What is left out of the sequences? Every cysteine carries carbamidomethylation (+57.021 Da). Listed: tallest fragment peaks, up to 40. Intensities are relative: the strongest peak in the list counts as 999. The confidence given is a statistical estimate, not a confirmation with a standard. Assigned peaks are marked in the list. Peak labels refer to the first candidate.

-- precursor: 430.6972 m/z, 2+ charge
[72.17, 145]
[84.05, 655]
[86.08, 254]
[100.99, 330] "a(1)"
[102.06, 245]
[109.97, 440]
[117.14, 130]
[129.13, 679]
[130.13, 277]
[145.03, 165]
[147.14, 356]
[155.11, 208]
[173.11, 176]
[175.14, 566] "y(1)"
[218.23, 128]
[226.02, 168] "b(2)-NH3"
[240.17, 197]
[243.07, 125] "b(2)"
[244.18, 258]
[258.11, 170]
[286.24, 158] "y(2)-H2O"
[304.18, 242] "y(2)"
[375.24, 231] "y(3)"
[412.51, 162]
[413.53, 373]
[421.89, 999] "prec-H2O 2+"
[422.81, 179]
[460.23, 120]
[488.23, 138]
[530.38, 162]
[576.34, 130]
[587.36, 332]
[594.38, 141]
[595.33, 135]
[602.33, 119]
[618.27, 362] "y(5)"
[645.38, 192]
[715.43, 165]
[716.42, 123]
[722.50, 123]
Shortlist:
1) QNNEAER: 95%
Chemical formula: C32H53N13O15; Calculated mass: 859.3784 Da; Bonds covered: 4 of 6; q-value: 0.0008; Species: Homo sapiens; Neutral mass: 859.380 Da

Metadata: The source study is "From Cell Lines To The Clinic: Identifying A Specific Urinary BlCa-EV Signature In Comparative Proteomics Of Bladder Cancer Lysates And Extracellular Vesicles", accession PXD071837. Sample from Homo sapiens. The proteins had been digested by trypsin. MS2 spectra: HCD, acquired on Orbitrap Eclipse. MS2 resolution: low (0.5 m/z tolerance).